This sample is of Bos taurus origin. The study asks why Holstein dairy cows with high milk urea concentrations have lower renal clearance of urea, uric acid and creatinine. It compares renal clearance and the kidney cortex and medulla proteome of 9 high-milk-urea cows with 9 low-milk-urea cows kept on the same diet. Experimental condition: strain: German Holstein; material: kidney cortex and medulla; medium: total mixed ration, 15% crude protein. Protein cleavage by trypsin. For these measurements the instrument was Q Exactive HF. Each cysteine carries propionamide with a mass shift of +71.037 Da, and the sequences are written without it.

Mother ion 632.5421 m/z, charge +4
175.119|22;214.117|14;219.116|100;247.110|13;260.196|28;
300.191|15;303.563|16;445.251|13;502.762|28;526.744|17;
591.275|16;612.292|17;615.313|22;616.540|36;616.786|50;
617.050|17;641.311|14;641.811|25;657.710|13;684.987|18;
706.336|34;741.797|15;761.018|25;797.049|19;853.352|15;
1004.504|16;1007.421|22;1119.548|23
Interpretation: M(ox)VNNGHSFNVEYDDSQ(deam)DKAVLK (medium, 80%)
Annotated peaks: 214.117 = internal VN; 219.116 = a2; 247.110 = b2; 260.196 = y2; 445.251 = y8²⁺; 502.762 = y9²⁺; 591.275 = y15³⁺; 616.540 = precursor-CH4SO⁴⁺; 616.786 = precursor-CH4SO⁴⁺ M+1; 641.811 = y11²⁺; 684.987 = y18³⁺; 706.336 = y12²⁺; 761.018 = y20³⁺; 1119.548 = y10